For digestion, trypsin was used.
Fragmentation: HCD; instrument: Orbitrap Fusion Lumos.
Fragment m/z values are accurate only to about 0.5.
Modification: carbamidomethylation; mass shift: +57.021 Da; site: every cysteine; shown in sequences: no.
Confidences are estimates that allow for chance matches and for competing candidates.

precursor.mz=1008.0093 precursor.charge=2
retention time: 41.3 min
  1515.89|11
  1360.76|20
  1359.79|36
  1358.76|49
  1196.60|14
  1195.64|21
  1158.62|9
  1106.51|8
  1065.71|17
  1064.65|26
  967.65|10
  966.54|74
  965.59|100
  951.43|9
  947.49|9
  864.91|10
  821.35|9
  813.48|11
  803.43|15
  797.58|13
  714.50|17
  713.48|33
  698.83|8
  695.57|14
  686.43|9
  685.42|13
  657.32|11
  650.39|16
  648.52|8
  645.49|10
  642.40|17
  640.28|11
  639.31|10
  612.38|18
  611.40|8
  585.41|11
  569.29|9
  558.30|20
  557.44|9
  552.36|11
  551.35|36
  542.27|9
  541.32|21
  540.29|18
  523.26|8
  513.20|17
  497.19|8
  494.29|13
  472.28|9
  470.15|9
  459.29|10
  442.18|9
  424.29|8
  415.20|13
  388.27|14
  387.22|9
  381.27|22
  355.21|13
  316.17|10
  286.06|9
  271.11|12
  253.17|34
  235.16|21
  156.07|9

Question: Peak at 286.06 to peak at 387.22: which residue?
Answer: A difference of 101.16 is observed; it matches threonine (T), residue mass 101.05.

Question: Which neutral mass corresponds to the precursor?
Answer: Subtract 1.00728 from the m/z and multiply the result by 2: 2014.004 Da.

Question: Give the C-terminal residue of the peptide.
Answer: Residue: histidine (H).

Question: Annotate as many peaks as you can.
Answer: 156.07 y1 +H; 253.17 y2 +P; 381.27 y4 +GA; 494.29 y5 +L; 551.35 y6 +G; 650.39 y7 +V; 797.58 y8 +F; 965.59 y10 +PA; 1064.65 y11 +V; 1195.64 y12 +M; 1358.76 y13 +Y; 286.06 b3 +VAD; 387.22 b4 +T; 558.30 b6 +NG; 657.32 b7 +V; 951.43 b9 +YM; 235.16 y2-H2O; 540.29 b6-H2O; 541.32 b6-NH3; 639.31 b7-H2O; 640.28 b7-NH3; 803.43 b8-NH3; 542.27 b6-NH3 M+1; 552.36 y6 M+1; 966.54 y10 M+1; 1065.71 y11 M+1; 1196.60 y12 M+1; 1359.79 y13 M+1

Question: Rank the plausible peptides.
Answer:
1. VADTNGVYMVPAFVGLGAPH, very strong, 99%

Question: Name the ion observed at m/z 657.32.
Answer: m/z 657.32 is b7: the first 7 residues (VADTNGV), charge 1+.

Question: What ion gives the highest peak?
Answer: That peak, m/z 965.59, is y10: the last 10 residues (PAFVGLGAPH), charge 1+.